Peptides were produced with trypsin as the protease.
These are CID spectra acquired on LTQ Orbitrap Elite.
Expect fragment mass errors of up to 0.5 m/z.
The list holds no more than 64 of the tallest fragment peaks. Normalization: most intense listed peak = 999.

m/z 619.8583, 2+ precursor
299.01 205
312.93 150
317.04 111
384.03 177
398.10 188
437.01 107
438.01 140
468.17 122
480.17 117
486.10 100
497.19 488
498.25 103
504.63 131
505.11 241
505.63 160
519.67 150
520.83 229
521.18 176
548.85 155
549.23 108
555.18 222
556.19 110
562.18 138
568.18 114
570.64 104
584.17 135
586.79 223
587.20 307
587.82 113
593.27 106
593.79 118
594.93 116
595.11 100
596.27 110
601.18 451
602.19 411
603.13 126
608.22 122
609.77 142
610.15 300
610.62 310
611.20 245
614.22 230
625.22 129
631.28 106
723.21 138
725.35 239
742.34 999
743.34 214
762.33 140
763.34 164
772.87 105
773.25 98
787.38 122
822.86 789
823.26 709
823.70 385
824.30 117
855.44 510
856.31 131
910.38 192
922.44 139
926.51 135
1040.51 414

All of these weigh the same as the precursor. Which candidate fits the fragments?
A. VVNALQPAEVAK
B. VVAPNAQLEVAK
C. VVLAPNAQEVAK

Answer: A
A count of matched b and y ions gives 13 for A, 6 for B and 7 for C.

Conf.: very strong, 99%
Fragment ions:
y3 317.04
y6 614.22
y7 742.34
y8 855.44
y9 926.51
y10 1040.51
y10^2+ 520.83
b4 384.03
b5 497.19
b6 625.22
b9 922.44
y6-18 596.27
y7-17 725.35
b5-17 480.17
b6-17 608.22
parent-18^2+ 610.62
b5 iso1 498.25
y7 iso1 743.34
y8 iso1 856.31